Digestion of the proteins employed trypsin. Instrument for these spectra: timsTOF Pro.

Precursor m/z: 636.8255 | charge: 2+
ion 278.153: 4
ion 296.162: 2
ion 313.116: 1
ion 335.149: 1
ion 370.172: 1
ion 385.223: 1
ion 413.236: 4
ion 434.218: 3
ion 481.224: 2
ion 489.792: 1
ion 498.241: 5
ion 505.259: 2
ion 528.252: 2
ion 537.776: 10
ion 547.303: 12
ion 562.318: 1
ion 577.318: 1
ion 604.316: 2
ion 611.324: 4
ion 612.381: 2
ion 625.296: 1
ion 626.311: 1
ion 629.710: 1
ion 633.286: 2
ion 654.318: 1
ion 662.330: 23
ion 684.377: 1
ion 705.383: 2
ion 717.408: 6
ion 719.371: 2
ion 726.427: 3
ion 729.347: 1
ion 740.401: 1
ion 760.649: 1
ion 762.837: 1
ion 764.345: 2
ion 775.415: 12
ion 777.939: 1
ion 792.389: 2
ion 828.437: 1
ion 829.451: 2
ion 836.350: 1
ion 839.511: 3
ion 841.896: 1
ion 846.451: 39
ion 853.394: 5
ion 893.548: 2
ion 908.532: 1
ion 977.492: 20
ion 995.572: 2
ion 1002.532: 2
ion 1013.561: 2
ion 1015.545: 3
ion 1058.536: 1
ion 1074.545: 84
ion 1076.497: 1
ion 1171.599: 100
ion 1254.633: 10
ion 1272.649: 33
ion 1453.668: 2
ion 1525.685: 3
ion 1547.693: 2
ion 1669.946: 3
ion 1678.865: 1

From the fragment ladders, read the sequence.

Since the precursor at m/z 636.8255 has charge 2+, its neutral mass is 1271.636 Da.

From a start of water plus a proton (19.018), the y ions read from the C-terminal end:
y2 335.149: +316.131 = a gap that could be C(+57.02) + R
y3 434.218: +99.069 = V
y4 547.303: +113.085 = L/I
y5 662.330: +115.027 = D
y6 775.415: +113.085 = L/I
y7 846.451: +71.036 = A
y8 977.492: +131.041 = M
y9 1074.545: +97.053 = P
y10 1171.599: +97.054 = P
From the last y ion up to MH+: 101.04 = T

Reading the b ions from the N-terminus, with a proton (1.007) as the start:
b 296.162: +295.155 = an unresolved gap
b 498.241: +202.079 = a gap that could be A + M, or T + T
b 611.324: +113.083 = L/I

What the steps support is TPPMALDLV{316.131}; they leave the rest open. L stands for leucine or isoleucine, which have the same mass.

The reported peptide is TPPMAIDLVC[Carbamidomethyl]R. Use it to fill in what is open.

Gap 316.131 -> C[Carbamidomethyl]R (316.132)
Its calculated mass is 1271.637 Da, and the precursor gives 1271.636.

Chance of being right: 99%
Assigned peaks: {"335.149": "y2", "434.218": "y3", "547.303": "y4", "662.330": "y5", "775.415": "y6", "846.451": "y7", "977.492": "y8", "1074.545": "y9", "537.776": "y9^2+", "1171.599": "y10", "296.162": "b3", "498.241": "b5", "611.324": "b6", "828.437": "y7-H2O", "278.153": "b3-H2O", "1272.649": "p", "528.252": "int. PMAID"}